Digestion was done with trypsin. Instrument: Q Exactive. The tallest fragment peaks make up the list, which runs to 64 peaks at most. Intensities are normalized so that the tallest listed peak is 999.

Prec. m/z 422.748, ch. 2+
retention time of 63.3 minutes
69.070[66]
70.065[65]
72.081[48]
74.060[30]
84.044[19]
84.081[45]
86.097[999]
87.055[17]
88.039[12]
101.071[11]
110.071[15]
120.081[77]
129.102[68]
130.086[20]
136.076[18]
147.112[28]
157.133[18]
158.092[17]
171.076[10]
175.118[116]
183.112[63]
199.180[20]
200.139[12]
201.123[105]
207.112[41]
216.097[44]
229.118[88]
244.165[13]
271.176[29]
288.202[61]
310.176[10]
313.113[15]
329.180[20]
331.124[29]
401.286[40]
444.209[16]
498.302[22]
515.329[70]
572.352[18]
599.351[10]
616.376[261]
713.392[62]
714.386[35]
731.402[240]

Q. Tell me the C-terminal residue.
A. Arginine (R)

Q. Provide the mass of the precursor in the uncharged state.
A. That works out to 843.481 Da: (m/z − 1.00728) × 2.

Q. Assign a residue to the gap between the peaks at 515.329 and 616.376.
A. The residue mass of threonine (T) is 101.048, which matches the gap of 101.047.

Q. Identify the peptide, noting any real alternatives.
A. IDTNILR
Reliability: 98%

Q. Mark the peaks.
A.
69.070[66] unassigned
70.065[65] unassigned
72.081[48] unassigned
74.060[30] imm T
84.044[19] unassigned
84.081[45] unassigned
86.097[999] imm L/I
87.055[17] imm N
88.039[12] imm D
101.071[11] unassigned
110.071[15] unassigned
120.081[77] unassigned
129.102[68] unassigned
130.086[20] unassigned
136.076[18] unassigned
147.112[28] unassigned
157.133[18] unassigned
158.092[17] y1-17
171.076[10] unassigned
175.118[116] y1
183.112[63] unassigned
199.180[20] unassigned
200.139[12] unassigned
201.123[105] a2
207.112[41] unassigned
216.097[44] int(TN)
229.118[88] b2
244.165[13] unassigned
271.176[29] y2-17
288.202[61] y2
310.176[10] unassigned
313.113[15] int(DTN-18)
329.180[20] int(TNI)
331.124[29] int(DTN)
401.286[40] y3
444.209[16] b4
498.302[22] y4-17
515.329[70] y4
572.352[18] unassigned
599.351[10] y5-17
616.376[261] y5
713.392[62] y6-18
714.386[35] unassigned
731.402[240] y6

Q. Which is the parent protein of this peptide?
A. Mitochondria-eating protein (MEDL_28628, A0A8S3S2N4), residues 404 to 410; it is shared, with other genes numbering 2.

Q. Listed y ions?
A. y1, y2, y3, y4, y5 and y6.

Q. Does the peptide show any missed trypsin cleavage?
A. There are none.

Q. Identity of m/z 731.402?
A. The m/z 731.402 peak is y6, meaning the last 6 residues (DTNILR), charge 1+.